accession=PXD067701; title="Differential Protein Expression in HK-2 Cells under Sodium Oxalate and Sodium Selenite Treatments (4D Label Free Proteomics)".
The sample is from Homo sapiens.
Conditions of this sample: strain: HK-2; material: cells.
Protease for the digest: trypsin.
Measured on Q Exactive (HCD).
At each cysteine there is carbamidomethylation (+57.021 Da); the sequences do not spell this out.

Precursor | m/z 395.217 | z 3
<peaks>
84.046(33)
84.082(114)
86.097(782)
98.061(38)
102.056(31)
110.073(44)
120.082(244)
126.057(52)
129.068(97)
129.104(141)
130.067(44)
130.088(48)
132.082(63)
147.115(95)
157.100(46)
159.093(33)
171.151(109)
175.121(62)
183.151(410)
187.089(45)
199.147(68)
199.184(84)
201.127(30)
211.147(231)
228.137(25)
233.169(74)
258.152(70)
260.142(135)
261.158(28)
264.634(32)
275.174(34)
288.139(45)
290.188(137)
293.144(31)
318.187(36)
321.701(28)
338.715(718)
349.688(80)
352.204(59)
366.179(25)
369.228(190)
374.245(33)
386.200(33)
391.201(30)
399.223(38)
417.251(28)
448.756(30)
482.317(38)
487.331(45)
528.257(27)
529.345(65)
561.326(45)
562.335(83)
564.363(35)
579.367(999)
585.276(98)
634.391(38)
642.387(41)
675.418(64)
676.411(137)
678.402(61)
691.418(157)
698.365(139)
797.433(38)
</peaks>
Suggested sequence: TWVVLGHSER, 0.95
Mods: none
Molecular formula: C53H82N16O15
Bond coverage: 7 of 9
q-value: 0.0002
Protein match: Triosephosphate isomerase (TPI1, P60174)
Protein positions: 90-99
Taxon: Homo sapiens
Observed mass: 1182.629 Da
Termini: one end was not made by the enzyme
Assignments:
<peaks>
84.046(33) "Imm-E-H2O"
84.082(114) "?"
86.097(782) "Imm-L/I"
98.061(38) "?"
102.056(31) "Imm-E"
110.073(44) "Imm-H"
120.082(244) "?"
126.057(52) "?"
129.068(97) "?"
129.104(141) "?"
130.067(44) "?"
130.088(48) "?"
132.082(63) "?"
147.115(95) "?"
157.100(46) "?"
159.093(33) "Imm-W"
171.151(109) "?"
175.121(62) "y1"
183.151(410) "?"
187.089(45) "?"
199.147(68) "?"
199.184(84) "?"
201.127(30) "?"
211.147(231) "?"
228.137(25) "?"
233.169(74) "?"
258.152(70) "?"
260.142(135) "a2"
261.158(28) "?"
264.634(32) "y4++"
275.174(34) "?"
288.139(45) "b2"
290.188(137) "?"
293.144(31) "y5++"
318.187(36) "?"
321.701(28) "?"
338.715(718) "?"
349.688(80) "y6++"
352.204(59) "?"
366.179(25) "?"
369.228(190) "?"
374.245(33) "?"
386.200(33) "?"
391.201(30) "y3"
399.223(38) "y7++"
417.251(28) "?"
448.756(30) "y8++"
482.317(38) "?"
487.331(45) "?"
528.257(27) "y4"
529.345(65) "?"
561.326(45) "?"
562.335(83) "?"
564.363(35) "?"
579.367(999) "?"
585.276(98) "y5"
634.391(38) "?"
642.387(41) "?"
675.418(64) "?"
676.411(137) "?"
678.402(61) "?"
691.418(157) "?"
698.365(139) "y6"
797.433(38) "y7"
</peaks>